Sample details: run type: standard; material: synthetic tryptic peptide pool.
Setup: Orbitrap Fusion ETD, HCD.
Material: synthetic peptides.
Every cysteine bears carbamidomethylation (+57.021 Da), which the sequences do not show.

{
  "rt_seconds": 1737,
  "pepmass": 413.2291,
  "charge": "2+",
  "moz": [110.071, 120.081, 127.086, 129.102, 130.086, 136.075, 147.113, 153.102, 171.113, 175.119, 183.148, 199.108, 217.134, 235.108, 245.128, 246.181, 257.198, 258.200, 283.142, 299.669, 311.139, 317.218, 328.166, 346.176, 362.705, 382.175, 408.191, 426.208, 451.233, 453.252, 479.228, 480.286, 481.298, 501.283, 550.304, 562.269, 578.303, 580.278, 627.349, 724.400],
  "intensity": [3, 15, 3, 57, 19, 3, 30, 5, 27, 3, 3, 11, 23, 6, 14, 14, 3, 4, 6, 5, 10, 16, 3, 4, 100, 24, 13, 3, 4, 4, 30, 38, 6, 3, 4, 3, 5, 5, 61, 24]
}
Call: TPFYAVK (confidence 99%)
Modifications: none
Chemical formula: C41H60N8O10
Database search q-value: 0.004
Observed mass: 824.444 Da
Order taken from the database: none
Labelled peaks: 147.113: y1 | 246.181: y2 | 317.218: y3 | 480.286: y4 | 627.349: y5 | 724.400: y6 | 362.705: y6(2+) | 199.108: b2 | 346.176: b3 | 580.278: b5 | 129.102: y1-H2O | 130.086: y1-NH3 | 328.166: b3-H2O | 562.269: b5-H2O | 171.113: a2 | 217.134: internal PF-CO | 235.108: internal YA | 245.128: internal PF | 283.142: internal FY-CO | 311.139: internal FY | 382.175: internal FYA | 408.191: internal PFY | 479.228: internal PFYA | 578.303: internal PFYAV | 120.081: imm. F | 136.075: imm. Y